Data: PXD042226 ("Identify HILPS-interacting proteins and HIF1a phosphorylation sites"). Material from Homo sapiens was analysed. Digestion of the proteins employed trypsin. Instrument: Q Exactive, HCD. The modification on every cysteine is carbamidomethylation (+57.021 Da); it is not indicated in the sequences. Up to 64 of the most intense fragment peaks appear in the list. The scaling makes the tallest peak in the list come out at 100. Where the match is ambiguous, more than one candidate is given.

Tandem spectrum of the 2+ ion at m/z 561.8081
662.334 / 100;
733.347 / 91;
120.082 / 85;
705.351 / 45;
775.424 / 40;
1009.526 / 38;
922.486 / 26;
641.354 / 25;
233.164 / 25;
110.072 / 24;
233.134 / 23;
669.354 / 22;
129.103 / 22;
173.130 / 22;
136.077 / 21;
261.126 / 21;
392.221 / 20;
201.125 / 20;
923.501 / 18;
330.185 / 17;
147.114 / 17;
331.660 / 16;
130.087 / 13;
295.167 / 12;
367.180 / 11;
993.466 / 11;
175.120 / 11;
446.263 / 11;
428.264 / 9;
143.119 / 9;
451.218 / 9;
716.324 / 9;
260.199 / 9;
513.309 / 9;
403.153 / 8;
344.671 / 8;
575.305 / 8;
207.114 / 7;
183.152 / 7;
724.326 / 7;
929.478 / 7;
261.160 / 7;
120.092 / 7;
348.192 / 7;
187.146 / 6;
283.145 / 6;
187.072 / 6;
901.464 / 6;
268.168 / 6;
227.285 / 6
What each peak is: 662.33 -> y6; 120.08 -> Imm-F; 775.42 -> y7; 1009.53 -> y9; 922.49 -> y8; 129.10 -> y1-H2O; 173.13 -> a2; 201.13 -> b2; 330.19 -> b3-H2O; 147.11 -> y1; 130.09 -> y1-NH3; 446.26 -> y4; 260.20 -> y2; 575.31 -> y5; 261.16 -> int. FI; 348.19 -> b3; 187.07 -> int. EG
Peptide: LSFISEGEIK (near certain)
Molecular formula: C51H83N11O17
Theoretical neutral mass: 1121.5968 Da
Error: +4.3 ppm
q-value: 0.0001
Protein match: LINE-1 retrotransposable element ORF1 protein (L1RE1, Q9UN81)
Protein positions: 286-295
Taxon: Homo sapiens
Precursor neutral mass: 1121.602 Da